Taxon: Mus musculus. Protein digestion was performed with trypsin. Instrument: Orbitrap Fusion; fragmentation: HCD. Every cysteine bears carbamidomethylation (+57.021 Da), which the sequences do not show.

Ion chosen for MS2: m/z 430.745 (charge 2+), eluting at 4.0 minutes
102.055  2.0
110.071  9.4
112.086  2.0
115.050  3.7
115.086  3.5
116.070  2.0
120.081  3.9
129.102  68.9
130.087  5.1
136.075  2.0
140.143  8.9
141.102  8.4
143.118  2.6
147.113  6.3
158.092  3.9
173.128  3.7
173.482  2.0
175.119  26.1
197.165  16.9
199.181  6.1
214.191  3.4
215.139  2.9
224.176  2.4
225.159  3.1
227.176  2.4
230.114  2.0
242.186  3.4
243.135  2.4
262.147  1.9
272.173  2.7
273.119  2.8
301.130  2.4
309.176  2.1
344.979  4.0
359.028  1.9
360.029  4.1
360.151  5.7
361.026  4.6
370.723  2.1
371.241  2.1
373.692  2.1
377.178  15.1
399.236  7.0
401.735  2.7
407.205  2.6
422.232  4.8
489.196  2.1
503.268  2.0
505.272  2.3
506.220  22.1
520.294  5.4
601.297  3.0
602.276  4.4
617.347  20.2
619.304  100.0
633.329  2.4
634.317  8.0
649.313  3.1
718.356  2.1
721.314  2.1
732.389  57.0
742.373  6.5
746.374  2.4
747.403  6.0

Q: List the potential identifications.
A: KILESDR
Estimated confidence: confident, 99%

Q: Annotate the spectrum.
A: immonium E = 102.055, immonium R-NH3 = 112.086, y1-NH3 = 158.092, y1 = 175.119, internal-IL-CO = 199.181, a2 = 214.191, internal-LE-CO = 215.139, b2-H2O = 224.176, b2-NH3 = 225.159, internal-IL = 227.176, b2 = 242.186, internal-LE = 243.135, y2-NH3 = 273.119, y3-NH3 = 360.151, y3 = 377.178, precursor-NH3²⁺ = 422.232, y4-NH3 = 489.196, y4 = 506.220, y5-H2O = 601.297, y5-NH3 = 602.276, y5 = 619.304, y6 = 732.389

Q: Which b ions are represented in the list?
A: b2.

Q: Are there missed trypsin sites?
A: 1 (after K1).

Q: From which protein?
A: Carbamoyl-phosphate synthase [ammonia], mitochondrial (Cps1, Q8C196), residues 280 to 286.

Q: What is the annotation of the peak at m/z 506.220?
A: The ion observed at m/z 506.220 is y4. It represents the last 4 residues (ESDR), charge 1+.